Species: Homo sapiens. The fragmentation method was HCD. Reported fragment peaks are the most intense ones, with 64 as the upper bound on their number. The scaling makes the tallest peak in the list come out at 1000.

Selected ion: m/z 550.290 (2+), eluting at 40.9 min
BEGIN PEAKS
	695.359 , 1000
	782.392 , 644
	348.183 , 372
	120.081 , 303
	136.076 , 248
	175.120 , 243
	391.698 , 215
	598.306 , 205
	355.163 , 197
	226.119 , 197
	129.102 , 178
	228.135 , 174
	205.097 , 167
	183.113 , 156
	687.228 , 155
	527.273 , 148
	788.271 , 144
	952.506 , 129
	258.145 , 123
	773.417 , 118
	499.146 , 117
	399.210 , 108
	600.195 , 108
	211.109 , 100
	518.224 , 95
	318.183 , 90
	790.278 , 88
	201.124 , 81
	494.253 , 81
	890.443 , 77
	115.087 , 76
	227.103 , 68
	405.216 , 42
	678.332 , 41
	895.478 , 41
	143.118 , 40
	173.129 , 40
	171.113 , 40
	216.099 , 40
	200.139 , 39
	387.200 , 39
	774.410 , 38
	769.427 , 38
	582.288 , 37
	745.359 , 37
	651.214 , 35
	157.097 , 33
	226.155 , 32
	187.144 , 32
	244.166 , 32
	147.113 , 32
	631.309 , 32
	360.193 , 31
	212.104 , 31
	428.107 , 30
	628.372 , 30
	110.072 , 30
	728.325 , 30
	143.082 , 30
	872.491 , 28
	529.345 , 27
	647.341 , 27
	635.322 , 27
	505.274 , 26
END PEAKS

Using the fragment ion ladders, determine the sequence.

Given a precursor m/z of 550.290 and a charge of 2+, the neutral mass equals 1098.565 Da.

Reading the y ions from the C-terminus, with water plus a proton (19.018) as the start:
y1 175.120: +156.102 = R
y3 399.210: +224.090 = a mass that would fit H + S
y4 527.273: +128.063 = Q
y5 598.306: +71.033 = A
y6 695.359: +97.053 = P
y7 782.392: +87.033 = S
y8 895.478: +113.086 = L/I
y9 952.506: +57.028 = G
From the end of the y ladder to the whole peptide (MH+): 147.07 = F

b ions read from the N-terminal end; the starting point is a proton (1.007):
b2 205.097: +204.090 = a mass that would fit F + G
b3 318.183: +113.086 = L/I
b4 405.216: +87.033 = S

That gives FGLSPAQ<gap 224.090>R; these steps do not settle the rest. L is written for L/I.

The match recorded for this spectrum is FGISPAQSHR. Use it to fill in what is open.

- SH: calculated 224.091, observed 224.090
The peptide's calculated mass is 1098.557 Da.

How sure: probable, 90%
Peak identities: y1 = 175.120; y3 = 399.210; y4 = 527.273; y5 = 598.306; y6 = 695.359; y6++ = 348.183; y7 = 782.392; y7++ = 391.698; y8 = 895.478; y9 = 952.506; b2 = 205.097; b3 = 318.183; b4 = 405.216; y6-NH3 = 678.332; b4-H2O = 387.200; GI-CO internal = 143.118; GI internal = 171.113; IS-CO internal = 173.129; IS-H2O internal = 183.113; IS internal = 201.124; QS internal = 216.099; GIS internal = 258.145; imm(H) = 110.072; imm(F) = 120.081